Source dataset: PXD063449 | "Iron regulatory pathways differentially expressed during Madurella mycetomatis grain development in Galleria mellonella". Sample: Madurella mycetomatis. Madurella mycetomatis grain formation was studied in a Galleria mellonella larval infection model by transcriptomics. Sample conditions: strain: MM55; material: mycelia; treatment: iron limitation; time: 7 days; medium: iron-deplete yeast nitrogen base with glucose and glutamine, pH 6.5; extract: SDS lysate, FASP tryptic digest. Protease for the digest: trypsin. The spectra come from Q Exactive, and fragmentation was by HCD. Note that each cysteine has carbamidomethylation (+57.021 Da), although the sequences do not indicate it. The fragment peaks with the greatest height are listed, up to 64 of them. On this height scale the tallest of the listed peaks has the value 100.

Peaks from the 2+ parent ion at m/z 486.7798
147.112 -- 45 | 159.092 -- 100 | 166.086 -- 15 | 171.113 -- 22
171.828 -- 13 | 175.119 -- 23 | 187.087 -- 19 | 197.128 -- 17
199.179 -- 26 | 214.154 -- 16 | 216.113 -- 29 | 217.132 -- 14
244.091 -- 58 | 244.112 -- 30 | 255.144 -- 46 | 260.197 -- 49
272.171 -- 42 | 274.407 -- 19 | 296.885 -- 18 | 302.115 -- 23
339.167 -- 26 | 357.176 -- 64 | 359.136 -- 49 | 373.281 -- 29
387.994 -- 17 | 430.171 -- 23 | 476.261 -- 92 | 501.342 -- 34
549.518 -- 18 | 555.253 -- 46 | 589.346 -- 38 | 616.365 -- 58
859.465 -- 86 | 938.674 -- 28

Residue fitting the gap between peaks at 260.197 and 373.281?
A gap of 113.084 fits leucine or isoleucine (L/I), residue mass 113.084.

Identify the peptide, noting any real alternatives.
IGWDQLLK, very strong, 99%

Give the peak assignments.
159.092 immonium W; 859.465 y7; 357.176 DQL internal; 616.365 y5; 260.197 y2; 359.136 GWD internal; 147.112 y1; 501.342 y4; 373.281 y3; 430.171 WDQ internal; 171.113 b2